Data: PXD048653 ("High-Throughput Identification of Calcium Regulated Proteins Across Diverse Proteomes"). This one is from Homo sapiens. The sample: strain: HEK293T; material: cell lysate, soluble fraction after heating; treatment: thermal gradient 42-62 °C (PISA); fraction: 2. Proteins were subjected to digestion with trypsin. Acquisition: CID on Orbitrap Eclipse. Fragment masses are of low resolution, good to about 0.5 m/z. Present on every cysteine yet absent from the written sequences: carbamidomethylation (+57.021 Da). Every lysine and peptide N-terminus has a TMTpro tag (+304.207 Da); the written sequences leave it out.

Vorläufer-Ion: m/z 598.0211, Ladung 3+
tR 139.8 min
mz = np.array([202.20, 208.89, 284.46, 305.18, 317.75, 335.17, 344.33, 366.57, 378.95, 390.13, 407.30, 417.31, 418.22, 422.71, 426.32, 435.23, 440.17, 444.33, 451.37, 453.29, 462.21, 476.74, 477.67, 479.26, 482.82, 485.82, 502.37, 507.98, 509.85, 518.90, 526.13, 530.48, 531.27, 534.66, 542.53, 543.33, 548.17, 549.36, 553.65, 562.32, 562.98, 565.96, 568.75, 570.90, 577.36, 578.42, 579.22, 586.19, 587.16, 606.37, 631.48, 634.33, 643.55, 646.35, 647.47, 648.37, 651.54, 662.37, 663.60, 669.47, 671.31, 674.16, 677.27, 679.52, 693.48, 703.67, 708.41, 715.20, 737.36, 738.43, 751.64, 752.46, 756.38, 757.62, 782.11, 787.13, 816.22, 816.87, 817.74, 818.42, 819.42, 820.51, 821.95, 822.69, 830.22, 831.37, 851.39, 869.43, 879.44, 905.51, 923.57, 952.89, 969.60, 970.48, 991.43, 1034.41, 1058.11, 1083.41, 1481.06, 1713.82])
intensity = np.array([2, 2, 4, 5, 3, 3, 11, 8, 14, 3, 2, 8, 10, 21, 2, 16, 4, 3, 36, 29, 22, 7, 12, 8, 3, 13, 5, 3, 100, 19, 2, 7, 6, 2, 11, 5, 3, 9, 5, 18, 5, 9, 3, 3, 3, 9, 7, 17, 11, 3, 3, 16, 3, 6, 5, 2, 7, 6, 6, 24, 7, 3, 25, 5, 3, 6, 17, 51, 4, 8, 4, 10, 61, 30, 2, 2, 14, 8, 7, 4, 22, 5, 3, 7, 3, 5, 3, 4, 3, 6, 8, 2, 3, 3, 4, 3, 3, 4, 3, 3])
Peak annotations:
378.95,y3++
418.22,b1
435.23,y4++
451.37,y1
453.29,b5-H2O++
462.21,b5++
485.82,y5++
509.85,b6-H2O++
518.90,b6++
562.32,b7++
631.48,y7++
669.47,y2
738.43,y3-H2O
756.38,y3
822.69,b4
869.43,y4
905.51,b5-H2O
923.57,b5
970.48,y5
Leading candidate: LIYQTLSW[Dioxidation]K - good
Elemental formula: C72[13C]14H136N14[15N]4O22
Calculated mass: 1791.0428 Da
Bond coverage: 7 of 8
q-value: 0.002
Protein match: Poly(A)-specific ribonuclease PARN (PARN, O95453)
Protein positions: 212-220
Organism: Homo sapiens
Neutral mass: 1791.041 Da
Order not shown by the fragments: Y3-Q4